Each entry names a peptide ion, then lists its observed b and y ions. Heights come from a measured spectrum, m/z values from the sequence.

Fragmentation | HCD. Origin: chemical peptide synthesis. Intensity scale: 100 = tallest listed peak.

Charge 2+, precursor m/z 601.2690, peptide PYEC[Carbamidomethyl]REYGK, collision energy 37
147.113,31% y1
261.123,34% b2
552.743,21% y8++
812.372,39% y6
941.415,97% y7
1104.478,100% y8

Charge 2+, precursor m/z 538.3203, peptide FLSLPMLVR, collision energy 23
175.119,1% y1
261.160,41% b2
274.187,1% y2
308.186,5% y5++
348.192,17% b3
364.728,1% y6++
387.271,1% y3
408.244,1% y7++
461.276,5% b4
464.786,2% y8++
518.312,1% y4
615.365,71% y5
728.449,10% y6
815.481,100% y7
928.565,4% y8

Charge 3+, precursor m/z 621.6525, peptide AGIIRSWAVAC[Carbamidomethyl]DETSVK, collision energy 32
129.066,3% b2
147.113,12% y1
242.150,6% b3
246.181,5% y2
333.213,11% y3
392.727,5% b7++
419.684,14% y7++
428.245,10% b8++
434.261,12% y4
455.203,6% y8++
477.780,3% b9++
504.737,1% y9++
511.335,5% b5
563.304,15% y5
598.367,3% b6
678.330,35% y6
754.862,4% y13++
765.872,1% b14++
784.446,22% b7
811.404,17% y14++
838.361,54% y7
855.484,100% b8
867.946,6% y15++
896.457,11% y16++
909.398,76% y8
954.552,30% b9
1008.467,15% y9
1025.589,11% b10
1079.504,5% y10

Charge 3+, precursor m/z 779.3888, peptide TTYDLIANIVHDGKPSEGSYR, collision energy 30
203.103,52% b2
398.185,10% y7++
481.193,29% b4
482.236,8% y4
490.743,4% y9++
548.257,3% y10++
594.277,16% b5
616.786,25% y11++
666.321,16% y12++
698.310,3% y6
707.354,5% b13++
707.361,5% b6
722.863,7% y13++
779.884,63% y14++
795.363,56% y7
815.403,100% y15++
863.444,6% b16++
871.945,68% y16++
892.441,3% b8
928.487,31% y17++
980.480,16% y9
986.000,43% y18++
1067.532,54% y19++
1095.506,12% y10
1118.056,3% y20++
1232.565,17% y11
1331.634,8% y12

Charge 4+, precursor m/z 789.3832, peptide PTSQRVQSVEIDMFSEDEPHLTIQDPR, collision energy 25
175.119,4% y1
199.108,4% b2
272.172,100% y2
399.217,2% b7++
442.733,5% b8++
490.270,1% y8++
492.267,5% b9++
538.796,4% y9++
556.788,23% b10++
603.317,1% y10++
613.330,4% b11++
660.831,2% y11++
669.368,2% b6
670.844,29% b12++
725.352,2% y12++
729.389,5% y6
736.364,7% b13++
768.868,9% y13++
771.687,2% b20+++
797.426,4% b7
809.898,2% b14++
842.402,8% y14++
853.414,1% b15++
884.458,2% b8
907.923,5% y15++
914.445,2% y23+++
917.936,1% b16++
923.445,2% b24+++
957.131,2% y24+++
961.787,4% b25+++
965.436,10% y16++
975.449,2% b17++
983.527,5% b9
986.142,3% y25+++
1019.824,3% y26+++
1021.978,6% y17++
1076.585,3% y9
1086.499,4% y18++
1112.569,7% b10
1136.034,1% y19++
1179.550,2% y20++
1225.654,2% b11
1320.634,2% b23++
1340.680,2% b12

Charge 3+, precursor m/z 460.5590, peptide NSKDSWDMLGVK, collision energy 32
147.113,55% y1
202.082,8% b2
208.647,3% y4++
246.181,18% y2
274.167,4% y5++
303.203,91% y3
359.661,1% b6++
416.287,97% y4
417.175,23% b7++
445.204,8% b4
532.236,14% b5
547.327,73% y5
589.797,7% y10++
633.313,8% y11++
662.354,100% y6
718.315,3% b6
833.342,18% b7
848.433,6% y7
935.466,9% y8
964.383,3% b8
1050.492,14% y9

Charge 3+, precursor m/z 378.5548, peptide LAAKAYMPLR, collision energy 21
175.119,9% y1
185.128,16% b2
193.132,17% y3++
288.203,7% y2
309.684,1% b6++
375.204,2% b7++
385.256,93% y3
439.749,15% y7++
475.268,48% y8++
510.787,100% y9++
516.296,14% y4
618.361,24% b6
679.360,18% y5
749.401,5% b7
750.397,31% y6

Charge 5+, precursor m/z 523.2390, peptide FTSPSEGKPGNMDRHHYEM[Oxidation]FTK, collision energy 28
147.113,20% y1
248.160,4% y2
249.123,51% b2
336.155,3% b3
336.157,3% y5++
417.703,29% b8++
422.201,5% y9+++
486.218,14% y7++
502.233,10% b14+++
520.240,22% b5
542.264,8% y4
561.245,5% y13+++
593.596,66% y14+++
593.606,66% b16+++
617.282,7% b12++
632.798,14% y9++
636.294,6% y15+++
655.302,25% y16+++
671.307,14% y5
698.316,27% y17+++
727.326,96% y18+++
759.677,100% y19+++
788.688,6% y20+++
834.399,26% b8
889.891,28% y14++
889.905,28% b16++

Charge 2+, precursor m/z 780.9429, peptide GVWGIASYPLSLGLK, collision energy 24
147.113,2% y1
157.097,2% b2
260.197,1% y2
317.218,6% y3
343.176,9% b3
400.198,53% b4
430.302,3% y4
513.282,31% b5
517.334,5% y5
524.805,1% y10++
581.348,2% y11++
584.319,20% b6
609.858,1% y12++
630.419,1% y6
671.351,8% b7
702.898,38% y13++
727.471,48% y7
752.432,1% y14++
834.414,5% b8
890.535,28% y8
977.567,59% y9
1044.551,1% b10
1048.604,100% y10
1131.583,1% b11
1161.688,13% y11
1218.709,26% y12
1244.667,1% b12
1404.789,2% y13
1414.773,1% b14

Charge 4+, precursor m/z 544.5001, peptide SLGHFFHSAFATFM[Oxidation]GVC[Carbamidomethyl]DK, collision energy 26
147.113,14% y1
201.123,15% b2
363.151,15% y6++
413.703,2% b7++
422.170,25% y3
436.686,11% y7++
457.219,3% b8++
492.738,9% b9++
521.239,4% y4
566.272,17% b10++
578.260,100% y5
601.791,53% b11++
652.315,45% b12++
725.296,35% y6
725.849,5% b13++